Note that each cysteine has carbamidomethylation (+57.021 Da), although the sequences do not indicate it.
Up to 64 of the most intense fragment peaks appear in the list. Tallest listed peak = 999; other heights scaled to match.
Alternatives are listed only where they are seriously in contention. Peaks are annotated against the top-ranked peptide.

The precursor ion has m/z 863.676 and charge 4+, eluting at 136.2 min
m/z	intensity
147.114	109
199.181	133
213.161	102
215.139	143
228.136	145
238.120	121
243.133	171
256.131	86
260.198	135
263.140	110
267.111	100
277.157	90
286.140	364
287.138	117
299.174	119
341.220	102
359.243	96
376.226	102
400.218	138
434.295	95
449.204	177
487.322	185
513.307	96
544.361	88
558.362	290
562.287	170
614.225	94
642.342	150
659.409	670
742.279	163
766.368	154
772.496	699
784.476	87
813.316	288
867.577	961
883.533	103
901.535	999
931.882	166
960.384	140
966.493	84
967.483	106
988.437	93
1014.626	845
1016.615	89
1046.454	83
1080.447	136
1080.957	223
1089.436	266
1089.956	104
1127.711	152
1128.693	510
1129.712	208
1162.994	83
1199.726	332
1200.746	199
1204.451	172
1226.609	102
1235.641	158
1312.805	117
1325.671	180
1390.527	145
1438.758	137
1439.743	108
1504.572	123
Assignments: y1 147.114, internal IT 215.139, internal NI 228.136, internal EL 243.133, y2 260.198, b2 267.111, internal ANI 299.174, internal NIL 341.220, internal ITAN 400.218, y4 487.322, y5 558.362, b5 614.225, y6 659.409, b6 742.279, y7 772.496, b7 813.316, y8-H2O 883.533, y8 901.535, b15 2+ 931.882, b8 960.384, b16 2+ 988.437, y9 1014.626, b18-H2O 2+ 1080.447, b18-NH3 2+ 1080.957, b9 1089.436, y10 1127.711, b19 2+ 1162.994, b10 1204.451, b11 1390.527, b12 1504.572
Potential peptides:
1) HEEM[+15.9949]AQAFEDWNKTELDSFLIEITANILK [0.99]
Modifications: oxidation on M4
Elemental formula: C154H235N37O51S
Calculated monoisotopic mass: 3450.6653 Da
Backbone bonds with an ion: 20 of 28

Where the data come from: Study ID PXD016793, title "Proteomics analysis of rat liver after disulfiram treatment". Sampled organism(s): Rattus norvegicus. Experimental condition: strain: Sprague-Dawley; material: liver; treatment: none (standard diet alone); dose: 0 mg/kg body weight; medium: standard diet; time: 12 weeks. Enzymatic digestion was performed using trypsin. Instrument: Q Exactive, HCD.